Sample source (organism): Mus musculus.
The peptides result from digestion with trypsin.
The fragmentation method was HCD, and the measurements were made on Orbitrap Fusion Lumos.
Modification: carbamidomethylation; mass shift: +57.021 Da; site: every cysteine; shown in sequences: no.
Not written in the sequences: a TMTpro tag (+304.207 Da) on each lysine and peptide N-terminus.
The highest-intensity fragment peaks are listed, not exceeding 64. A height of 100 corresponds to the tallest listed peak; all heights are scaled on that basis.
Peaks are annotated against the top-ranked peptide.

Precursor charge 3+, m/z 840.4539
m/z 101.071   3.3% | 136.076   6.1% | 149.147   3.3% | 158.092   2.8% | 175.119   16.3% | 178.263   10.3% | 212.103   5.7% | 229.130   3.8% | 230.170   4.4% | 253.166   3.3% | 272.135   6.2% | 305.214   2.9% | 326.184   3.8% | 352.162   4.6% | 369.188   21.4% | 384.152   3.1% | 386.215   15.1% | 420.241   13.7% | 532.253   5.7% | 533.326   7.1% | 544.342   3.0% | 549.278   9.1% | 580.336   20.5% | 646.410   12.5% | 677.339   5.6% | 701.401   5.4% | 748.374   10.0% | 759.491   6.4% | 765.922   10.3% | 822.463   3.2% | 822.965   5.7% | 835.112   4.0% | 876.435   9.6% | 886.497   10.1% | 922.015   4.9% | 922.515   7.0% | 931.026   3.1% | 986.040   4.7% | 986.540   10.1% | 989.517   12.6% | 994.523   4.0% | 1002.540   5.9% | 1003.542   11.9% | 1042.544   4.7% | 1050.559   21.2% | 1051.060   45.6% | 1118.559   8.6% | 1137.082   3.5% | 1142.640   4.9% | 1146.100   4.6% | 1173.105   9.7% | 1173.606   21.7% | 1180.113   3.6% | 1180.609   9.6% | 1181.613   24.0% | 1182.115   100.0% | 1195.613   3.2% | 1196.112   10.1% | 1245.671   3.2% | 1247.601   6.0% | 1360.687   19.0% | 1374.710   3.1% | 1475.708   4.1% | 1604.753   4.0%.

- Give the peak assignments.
    175.119 y1 +R
  386.215 y3 +PN
  549.278 y4 +Y
  677.339 y5 +Q
  748.374 y6 +A
  876.435 y7 +Q
  989.517 y8 +L
  1118.559 y9 +E
  1247.601 y10 +E
  1360.687 y11 +L
  1475.708 y12 +D
  1604.753 y13 +E
  1050.559 y17^2+
  420.241 b1 +D
  533.326 b2 +I
  646.410 b3 +I
  759.491 b4 +L
  580.336 b7^2+ +RED
  701.401 b9^2+ +LE
  765.922 b10^2+ +E
  822.463 b11^2+ +L
  886.497 b12^2+ +Q
  922.015 b13^2+ +A
  986.040 b14^2+ +Q
  158.092 y1-17
  272.135 y2-17
  369.188 y3-17
  532.253 y4-17
  1142.640 b7-17
  212.103 int. PN
  101.071 immonium Q
  136.076 immonium Y
  305.214 cleaved tag
  822.965 b11^2+ isotope
  922.515 b13^2+ isotope
  986.540 b14^2+ isotope
  1051.060 y17^2+ isotope

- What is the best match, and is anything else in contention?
  DIILREDLEELQAQYPNR
Probability correct: 99%

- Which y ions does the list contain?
  y1, y3, y4, y5, y6, y7, y8, y9, y10, y11, y12, y13 and y17.

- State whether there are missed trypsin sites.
  1 in total, after R5.

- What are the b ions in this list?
  b1, b2, b3, b4, b7, b9, b10, b11, b12, b13 and b14.